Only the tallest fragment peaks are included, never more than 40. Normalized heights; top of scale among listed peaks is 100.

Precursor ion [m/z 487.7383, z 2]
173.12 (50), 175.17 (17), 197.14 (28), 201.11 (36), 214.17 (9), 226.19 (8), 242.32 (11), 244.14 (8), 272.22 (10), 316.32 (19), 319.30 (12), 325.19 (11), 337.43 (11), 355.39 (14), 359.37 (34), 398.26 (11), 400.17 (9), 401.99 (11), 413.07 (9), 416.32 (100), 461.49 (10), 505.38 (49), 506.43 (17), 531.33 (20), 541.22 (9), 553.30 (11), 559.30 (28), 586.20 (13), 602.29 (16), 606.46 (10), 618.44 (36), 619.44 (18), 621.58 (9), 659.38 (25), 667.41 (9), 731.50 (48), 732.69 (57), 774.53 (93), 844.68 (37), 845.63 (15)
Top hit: SLDGWGSPR, near certain
Monoisotopic mass: 973.4617 Da
Error: +0.3 ppm
Bonds covered: 7 of 8
Observed mass: 973.462 Da
Fragment assignments:
173.12 50 a2
175.17 17 y1
197.14 28 ?
201.11 36 b2
214.17 9 ?
226.19 8 ?
242.32 11 ?
244.14 8 ?
272.22 10 y2
316.32 19 b3
319.30 12 ?
325.19 11 ?
337.43 11 ?
355.39 14 ?
359.37 34 y3
398.26 11 y4-H2O
400.17 9 ?
401.99 11 ?
413.07 9 ?
416.32 100 y4
461.49 10 ?
505.38 49 ?
506.43 17 ?
531.33 20 ?
541.22 9 b5-H2O
553.30 11 ?
559.30 28 b5
586.20 13 ?
602.29 16 y5
606.46 10 ?
618.44 36 ?
619.44 18 ?
621.58 9 ?
659.38 25 y6
667.41 9 ?
731.50 48 ?
732.69 57 ?
774.53 93 y7
844.68 37 ?
845.63 15 ?

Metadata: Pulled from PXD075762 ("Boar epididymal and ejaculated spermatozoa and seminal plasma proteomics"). Species sampled: Sus scrofa domesticus. Experimental condition: strain: Pietrain; material: epididymal spermatozoa; health: mature fertile; fraction: gel band 18; extract: SDS extraction, SDS-PAGE in-gel tryptic digest. The sample was digested using trypsin. Recorded with CID fragmentation (instrument: LTQ Orbitrap Velos). Fragments were measured at unit resolution, so match them within 0.5 m/z.